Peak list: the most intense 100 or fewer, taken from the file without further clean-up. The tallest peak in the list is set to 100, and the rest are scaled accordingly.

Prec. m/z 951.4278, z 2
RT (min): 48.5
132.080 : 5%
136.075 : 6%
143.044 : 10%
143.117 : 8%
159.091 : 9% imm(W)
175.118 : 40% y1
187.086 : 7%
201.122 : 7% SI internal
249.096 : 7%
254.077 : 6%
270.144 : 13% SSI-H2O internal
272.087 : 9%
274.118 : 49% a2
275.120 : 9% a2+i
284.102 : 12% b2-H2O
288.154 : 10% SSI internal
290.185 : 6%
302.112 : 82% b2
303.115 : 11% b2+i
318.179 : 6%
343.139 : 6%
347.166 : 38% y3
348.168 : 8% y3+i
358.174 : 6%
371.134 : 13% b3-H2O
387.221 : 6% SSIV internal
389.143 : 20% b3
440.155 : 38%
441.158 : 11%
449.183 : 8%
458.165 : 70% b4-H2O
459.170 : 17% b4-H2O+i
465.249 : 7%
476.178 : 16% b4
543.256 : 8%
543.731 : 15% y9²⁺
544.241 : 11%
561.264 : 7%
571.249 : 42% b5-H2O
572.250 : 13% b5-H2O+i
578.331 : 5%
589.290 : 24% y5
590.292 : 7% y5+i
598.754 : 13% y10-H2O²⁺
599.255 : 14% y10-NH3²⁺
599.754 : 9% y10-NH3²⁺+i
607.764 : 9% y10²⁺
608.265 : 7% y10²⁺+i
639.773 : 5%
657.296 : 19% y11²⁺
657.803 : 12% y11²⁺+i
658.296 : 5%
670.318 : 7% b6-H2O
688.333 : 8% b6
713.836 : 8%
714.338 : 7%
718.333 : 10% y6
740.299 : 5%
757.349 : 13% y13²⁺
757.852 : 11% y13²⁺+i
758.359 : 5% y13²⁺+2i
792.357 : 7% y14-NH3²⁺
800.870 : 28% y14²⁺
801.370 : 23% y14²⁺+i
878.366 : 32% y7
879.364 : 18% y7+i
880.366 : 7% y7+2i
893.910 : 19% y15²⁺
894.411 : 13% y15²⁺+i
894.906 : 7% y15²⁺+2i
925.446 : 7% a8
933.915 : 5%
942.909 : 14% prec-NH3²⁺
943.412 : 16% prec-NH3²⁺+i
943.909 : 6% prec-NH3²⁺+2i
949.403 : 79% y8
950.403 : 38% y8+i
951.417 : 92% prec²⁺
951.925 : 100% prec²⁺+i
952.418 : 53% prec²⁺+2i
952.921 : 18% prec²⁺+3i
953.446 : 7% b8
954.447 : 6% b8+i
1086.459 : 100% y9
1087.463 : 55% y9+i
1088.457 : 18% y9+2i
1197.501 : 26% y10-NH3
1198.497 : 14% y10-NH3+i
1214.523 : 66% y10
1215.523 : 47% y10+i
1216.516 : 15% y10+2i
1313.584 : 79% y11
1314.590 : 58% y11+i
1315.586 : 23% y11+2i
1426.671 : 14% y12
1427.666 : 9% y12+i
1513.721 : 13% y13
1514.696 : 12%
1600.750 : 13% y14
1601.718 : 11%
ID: DWSSIVQHAC[Carbamidomethyl]ELEGDR (0.99)
Formula: C79H120N24O29S
Backbone bonds with an ion: 13 of 15
Neutral mass: 1900.841 Da
Order not shown by the fragments: L12-E13, G14-D15

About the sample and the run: Experimental condition: material: lung. Peptides were generated by digestion with trypsin. The data were collected using HCD fragmentation.